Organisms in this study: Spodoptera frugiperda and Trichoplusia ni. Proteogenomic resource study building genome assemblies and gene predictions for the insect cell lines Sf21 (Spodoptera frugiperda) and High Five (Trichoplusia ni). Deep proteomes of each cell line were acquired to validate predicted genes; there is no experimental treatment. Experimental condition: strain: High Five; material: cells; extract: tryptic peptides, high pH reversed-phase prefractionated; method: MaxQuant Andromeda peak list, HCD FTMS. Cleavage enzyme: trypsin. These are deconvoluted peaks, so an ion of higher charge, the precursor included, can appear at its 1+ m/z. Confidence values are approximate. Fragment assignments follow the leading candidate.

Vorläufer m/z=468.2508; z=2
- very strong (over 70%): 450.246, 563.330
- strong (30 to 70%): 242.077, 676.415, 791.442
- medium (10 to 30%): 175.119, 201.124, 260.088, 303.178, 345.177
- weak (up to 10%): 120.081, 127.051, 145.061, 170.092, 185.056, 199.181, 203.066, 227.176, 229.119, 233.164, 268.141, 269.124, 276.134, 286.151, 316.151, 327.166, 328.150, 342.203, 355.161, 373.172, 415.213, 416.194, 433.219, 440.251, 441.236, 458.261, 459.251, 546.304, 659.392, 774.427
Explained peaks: y4 563.33, y3 450.25, y5 676.42, y6 791.44, b3-H2O 242.08, b3 260.09, y1 175.12, y2 303.18, internal DL-CO 201.12, a4 345.18, b4 373.17, b2 145.06, y2-NH3 286.15, y3-NH3 433.22, b2-H2O 127.05, y4-NH3 546.30, internal DL 229.12, b4-H2O 355.16, internal SD-H2O 185.06, internal FQ 276.13, internal LL-CO 199.18, internal SDL 316.15, internal DLL 342.20, internal LL 227.18, internal SD 203.07, immonium F 120.08, y5-NH3 659.39
Sequence: GSDLLFQR
Estimated probability: 99%
Other possibilities: none in contention
Modified residues: none | Chemical formula: C41H66N12O13 | Precursor mass error: -0.2 ppm | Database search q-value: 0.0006 | Measured neutral mass: 934.487 Da | Stretches of unproven order: G1-S2